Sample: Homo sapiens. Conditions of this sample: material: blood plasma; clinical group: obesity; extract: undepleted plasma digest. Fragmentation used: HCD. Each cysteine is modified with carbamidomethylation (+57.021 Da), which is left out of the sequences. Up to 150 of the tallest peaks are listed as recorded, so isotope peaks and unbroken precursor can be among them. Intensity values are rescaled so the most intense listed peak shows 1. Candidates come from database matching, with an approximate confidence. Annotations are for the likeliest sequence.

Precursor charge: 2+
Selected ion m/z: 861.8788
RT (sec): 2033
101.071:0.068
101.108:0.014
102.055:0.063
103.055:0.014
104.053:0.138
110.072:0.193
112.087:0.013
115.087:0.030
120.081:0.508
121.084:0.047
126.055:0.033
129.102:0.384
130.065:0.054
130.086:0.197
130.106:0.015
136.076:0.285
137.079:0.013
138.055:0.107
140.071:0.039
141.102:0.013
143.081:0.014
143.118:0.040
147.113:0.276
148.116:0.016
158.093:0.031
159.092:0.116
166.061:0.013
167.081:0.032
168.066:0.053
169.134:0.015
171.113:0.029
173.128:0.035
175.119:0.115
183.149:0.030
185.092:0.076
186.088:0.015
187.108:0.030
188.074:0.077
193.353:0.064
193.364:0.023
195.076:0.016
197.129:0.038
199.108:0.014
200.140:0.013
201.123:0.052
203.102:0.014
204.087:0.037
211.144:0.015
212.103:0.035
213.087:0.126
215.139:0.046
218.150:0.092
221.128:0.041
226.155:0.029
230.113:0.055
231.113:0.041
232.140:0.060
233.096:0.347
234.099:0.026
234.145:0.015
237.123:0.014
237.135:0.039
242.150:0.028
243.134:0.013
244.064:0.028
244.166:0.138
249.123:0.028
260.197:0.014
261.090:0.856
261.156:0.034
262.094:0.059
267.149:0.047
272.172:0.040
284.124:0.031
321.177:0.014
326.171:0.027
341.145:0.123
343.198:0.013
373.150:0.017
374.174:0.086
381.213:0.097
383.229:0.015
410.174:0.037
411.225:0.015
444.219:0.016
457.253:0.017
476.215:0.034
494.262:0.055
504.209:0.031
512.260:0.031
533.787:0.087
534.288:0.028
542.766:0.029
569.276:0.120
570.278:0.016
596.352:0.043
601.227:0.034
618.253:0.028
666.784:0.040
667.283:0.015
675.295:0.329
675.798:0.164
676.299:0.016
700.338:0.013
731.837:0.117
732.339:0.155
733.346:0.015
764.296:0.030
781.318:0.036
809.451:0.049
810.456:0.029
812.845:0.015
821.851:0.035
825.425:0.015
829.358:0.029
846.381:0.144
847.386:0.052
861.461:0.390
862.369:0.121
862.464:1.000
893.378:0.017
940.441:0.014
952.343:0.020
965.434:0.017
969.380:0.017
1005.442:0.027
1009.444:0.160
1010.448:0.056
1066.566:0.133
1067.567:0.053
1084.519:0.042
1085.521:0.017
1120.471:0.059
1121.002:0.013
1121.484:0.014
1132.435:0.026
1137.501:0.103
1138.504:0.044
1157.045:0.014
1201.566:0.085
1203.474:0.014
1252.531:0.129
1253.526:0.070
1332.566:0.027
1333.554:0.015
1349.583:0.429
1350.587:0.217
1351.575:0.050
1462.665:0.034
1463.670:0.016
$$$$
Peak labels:
ion	m/z
y1+ +K	147.113
y2+ +A	218.150
y3+ +Y	381.213
y5+ +GM	569.276
y6+ +Y	732.339
y7+ +N	846.381
y8+ +Y	1009.444
y9+ +Q	1137.501
y10+ +D	1252.531
y11+ +P	1349.583
y11++	675.295
y12+ +L	1462.665
y12++	731.837
b2+ +ME	261.090
b3+ +L	374.174
y1-H2O+	129.102
y1-NH3+	130.086
y2-H2O+	200.140
y2-NH3+	201.123
y7-NH3+	829.358
y9-NH3+	1120.471
y10-NH3++	618.253
y11-NH3+	1332.566
y11-NH3++	666.784
a2+	233.096
int(LP-CO)	183.149
int(PD-CO)	185.092
int(LP)	211.144
int(PD)	213.087
int(EL-CO)	215.139
int(EL)	243.134
int(LPD)	326.171
int(PDQ)	341.145
int(PDQY)	504.209
int(PDQYNY)	781.318
imm. Q	101.071
imm. K	101.108
imm. E	102.055
imm. M	104.053
imm. Y	136.076
y1-H2O+ 13C	130.106
imm. Y 13C	137.079
y1+ 13C	148.116
a2+ 13C	234.099
b2+ 13C	262.094
y5+ 13C	570.278
y11-NH3++ 13C	667.283
y11++ 13C	675.798
y11++ 13C2	676.299
y6+ 13C	733.346
y7+ 13C	847.386
y8+ 13C	1010.448
y9-NH3+ 13C	1121.484
y9+ 13C	1138.504
y10+ 13C	1253.526
y11+ 13C	1350.587
y12+ 13C	1463.670
Proposed sequence: MELPDQYNYGMYAK [confident]
Molecular formula: C77H111N17O24S2
Calculated mass: 1721.7429 Da
Cleavages seen: 11 of 13
Protein: Complement component C8 alpha chain (C8A, P07357)
Residues: 319-332
Protein's organism: Homo sapiens
Observed mass: 1721.743 Da
Stretches of unproven order: M1-E2, G10-M11